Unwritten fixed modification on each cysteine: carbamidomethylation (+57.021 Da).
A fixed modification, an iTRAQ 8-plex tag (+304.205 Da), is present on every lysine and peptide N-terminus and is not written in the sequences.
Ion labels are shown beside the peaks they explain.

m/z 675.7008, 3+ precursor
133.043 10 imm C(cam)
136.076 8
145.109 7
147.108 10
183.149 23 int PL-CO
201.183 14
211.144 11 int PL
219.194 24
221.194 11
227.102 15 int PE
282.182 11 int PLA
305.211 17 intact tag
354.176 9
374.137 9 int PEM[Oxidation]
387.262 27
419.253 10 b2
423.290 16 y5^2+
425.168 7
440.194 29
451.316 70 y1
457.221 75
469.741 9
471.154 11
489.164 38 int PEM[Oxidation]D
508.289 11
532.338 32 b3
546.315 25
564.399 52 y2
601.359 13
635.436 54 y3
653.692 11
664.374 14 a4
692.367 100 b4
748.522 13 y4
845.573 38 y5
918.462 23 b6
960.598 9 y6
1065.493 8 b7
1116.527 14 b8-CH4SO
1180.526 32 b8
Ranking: {"GGLCPEM[Oxidation]DPLALK": 0.99}
Mass error: -4.5 ppm
Matched intensity: 67%
Bonds covered: 10 of 12
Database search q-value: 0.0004
From protein: Coatomer subunit beta (COPbeta, B7FZV8)
Location: 590-602
Order not shown by the fragments: G1-G2, P5-E6

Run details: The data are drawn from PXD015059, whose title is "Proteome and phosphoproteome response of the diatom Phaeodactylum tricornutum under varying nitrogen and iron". Taxon: Phaeodactylum tricornutum. The digesting enzyme was trypsin. What were the spectra measured on? LTQ Orbitrap Velos.